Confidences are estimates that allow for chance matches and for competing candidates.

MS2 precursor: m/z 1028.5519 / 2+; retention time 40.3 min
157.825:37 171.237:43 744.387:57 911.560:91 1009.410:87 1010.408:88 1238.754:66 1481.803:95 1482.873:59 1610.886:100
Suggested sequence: QAFVEGDADLVEVNPLIVK - 0.60; alternatively something else - 0.40
Assigned peaks:
911.560 y8
1238.754 y11
1481.803 y14
1610.886 y15

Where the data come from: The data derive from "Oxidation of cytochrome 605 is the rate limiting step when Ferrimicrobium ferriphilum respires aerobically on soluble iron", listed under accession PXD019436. The sample was obtained from Ferrimicrobium acidiphilum DSM 19497. Sample details: strain: DSM 19497; material: cells. Digested with trypsin. MS/MS on Orbitrap Fusion, fragmentation by HCD.